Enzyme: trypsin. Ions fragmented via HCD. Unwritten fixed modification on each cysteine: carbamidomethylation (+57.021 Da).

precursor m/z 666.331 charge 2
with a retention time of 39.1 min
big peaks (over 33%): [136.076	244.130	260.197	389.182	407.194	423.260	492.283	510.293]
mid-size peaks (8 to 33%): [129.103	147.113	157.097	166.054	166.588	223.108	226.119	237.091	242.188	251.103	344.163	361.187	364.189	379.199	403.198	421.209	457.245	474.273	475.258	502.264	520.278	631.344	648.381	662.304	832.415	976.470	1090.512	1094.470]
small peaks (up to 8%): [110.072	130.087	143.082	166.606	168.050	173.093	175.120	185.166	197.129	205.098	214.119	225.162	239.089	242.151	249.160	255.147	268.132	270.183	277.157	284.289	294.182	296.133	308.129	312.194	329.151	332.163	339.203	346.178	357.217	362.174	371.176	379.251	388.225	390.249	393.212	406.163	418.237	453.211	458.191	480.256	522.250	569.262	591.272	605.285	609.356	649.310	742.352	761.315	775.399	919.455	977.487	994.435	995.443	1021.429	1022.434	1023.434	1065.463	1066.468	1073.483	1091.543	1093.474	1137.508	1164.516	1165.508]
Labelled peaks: 175.120: y1 +R, 591.272: y4 +CQQ, 662.304: y5 +A, 775.399: y6 +I, 832.415: y7 +G, 919.455: y8 +S, 976.470: y9 +G, 1090.512: y10 +N, 143.082: b2 +AA, 242.151: b3 +V, 1073.483: y10-NH3
Putative peptide: AAVNGSGIACQQR
Confidence: probable
Elemental formula: C52H90N20O19S
Monoisotopic mass: 1330.6412 Da
Explained intensity: 7%
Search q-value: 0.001
Cleavage: one end was not made by the enzyme
Residues whose order the peaks leave open: C10-Q12